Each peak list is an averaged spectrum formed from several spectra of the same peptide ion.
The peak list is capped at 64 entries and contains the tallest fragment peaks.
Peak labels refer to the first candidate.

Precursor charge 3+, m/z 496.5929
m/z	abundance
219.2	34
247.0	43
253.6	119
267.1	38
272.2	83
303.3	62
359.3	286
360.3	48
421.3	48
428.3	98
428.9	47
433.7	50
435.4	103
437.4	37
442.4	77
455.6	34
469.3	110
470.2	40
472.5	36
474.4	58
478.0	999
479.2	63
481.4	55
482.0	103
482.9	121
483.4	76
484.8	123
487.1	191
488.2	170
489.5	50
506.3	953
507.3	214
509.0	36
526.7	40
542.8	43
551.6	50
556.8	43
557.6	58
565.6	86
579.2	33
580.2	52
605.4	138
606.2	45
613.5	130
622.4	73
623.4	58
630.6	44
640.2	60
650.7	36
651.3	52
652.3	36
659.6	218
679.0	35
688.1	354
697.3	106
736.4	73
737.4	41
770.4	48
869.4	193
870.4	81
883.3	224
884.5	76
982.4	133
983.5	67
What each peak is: y2+ +PR 272.2; y3+ +S 359.3; y4+ +F 506.3; y4++ 253.6; y5+ +V 605.4; y11++ 659.6; y12++ +G 688.1; b5+ 478.0; b7+ +EE 736.4; b8+ +F 883.3; b8++ 442.4; b9+ +V 982.4; b9-H2O++ 482.9; y3+ 13C 360.3; y4+ 13C 507.3; b7+ 13C 737.4; b9+ 13C 983.5
Sequences that fit:
1. LGGIHEEFVFSPR [very high, 99%]
Modified residues: none | Formula: C69H102N18O19 | Share of listed intensity explained: 57% | Bond coverage: 8 of 12 | Residues whose order the peaks leave open: G3-H5, P12-R13

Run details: Species of origin: Schizosaccharomyces pombe. Precursors were fragmented using CID. Fragment masses are of low resolution, good to about 0.5 m/z.